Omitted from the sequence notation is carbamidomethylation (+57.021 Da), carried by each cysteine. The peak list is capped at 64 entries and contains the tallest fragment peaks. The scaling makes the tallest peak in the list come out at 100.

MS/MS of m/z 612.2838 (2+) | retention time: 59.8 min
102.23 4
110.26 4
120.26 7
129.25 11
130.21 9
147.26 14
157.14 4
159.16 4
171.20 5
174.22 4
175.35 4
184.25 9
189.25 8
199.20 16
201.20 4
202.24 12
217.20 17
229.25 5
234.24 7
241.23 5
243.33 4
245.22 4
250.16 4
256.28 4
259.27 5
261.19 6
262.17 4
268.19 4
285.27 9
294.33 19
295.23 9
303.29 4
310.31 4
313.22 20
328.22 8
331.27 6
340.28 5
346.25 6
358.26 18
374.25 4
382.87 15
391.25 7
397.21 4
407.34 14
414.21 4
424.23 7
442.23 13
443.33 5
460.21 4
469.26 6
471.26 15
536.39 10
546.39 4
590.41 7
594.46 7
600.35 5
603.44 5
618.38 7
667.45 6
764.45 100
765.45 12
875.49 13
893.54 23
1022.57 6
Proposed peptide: GGSEEPMELFK 99%
Modified residues: none
Molecular formula: C53H82N12O19S
Monoisotopic mass: 1222.5540 Da
Matched intensity: 56%
Cleavages seen: 8 of 10
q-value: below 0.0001
Peaks accounted for:
120.26 imm(F)
129.25 y1-H2O
147.26 y1
174.22 a3
184.25 b3-H2O
202.24 b3
294.33 y2
303.29 a4
313.22 b4-H2O
331.27 b4
382.87 y6++
407.34 y3
442.23 b5-H2O
443.33 b5-H2O isotope
460.21 b5
536.39 y4
603.44 parent-H2O++
667.45 y5
764.45 y6
765.45 y6 isotope
875.49 y7-H2O
893.54 y7
1022.57 y8

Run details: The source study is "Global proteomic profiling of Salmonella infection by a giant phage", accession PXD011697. Experimental condition: organism: Salmonella enterica serovar Typhimurium; material: cells; medium: M9CA medium with glucose. Peptides were generated by digestion with trypsin. Analysis was carried out on Orbitrap Fusion Lumos. Fragments were measured at unit resolution, so match them within 0.5 m/z.